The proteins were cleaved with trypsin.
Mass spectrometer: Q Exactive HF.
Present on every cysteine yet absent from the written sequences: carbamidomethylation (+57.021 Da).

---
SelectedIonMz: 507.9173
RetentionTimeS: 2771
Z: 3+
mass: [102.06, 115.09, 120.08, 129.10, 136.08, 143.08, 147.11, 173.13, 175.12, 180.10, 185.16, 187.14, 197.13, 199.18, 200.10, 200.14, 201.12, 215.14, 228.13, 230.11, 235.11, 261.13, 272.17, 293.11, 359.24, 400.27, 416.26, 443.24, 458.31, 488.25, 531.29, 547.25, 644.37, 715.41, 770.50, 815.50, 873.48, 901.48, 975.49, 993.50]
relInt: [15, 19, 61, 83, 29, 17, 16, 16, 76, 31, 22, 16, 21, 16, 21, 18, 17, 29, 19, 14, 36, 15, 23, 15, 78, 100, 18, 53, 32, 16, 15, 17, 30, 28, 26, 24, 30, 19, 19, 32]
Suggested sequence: LM[Oxidation]ATNPSEFDPRK, high
Mods: oxidation on M2
Precursor mass error: +0.5 ppm
Matched intensity: 31%
Cleavages seen: 4 of 12
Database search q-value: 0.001
Observed mass: 1520.730 Da
Residues the ladder does not order: L1-M2, A3-N5, P6-D10, P11-R12
Assignments: {"Imm-E": 102.06, "Imm-F": 120.08, "y1-H2O": 129.10, "y1": 147.11, "b2-CH4SO": 197.13, "b2": 261.13, "y3": 400.27, "y8++": 488.25, "b5": 547.25, "y8": 975.49}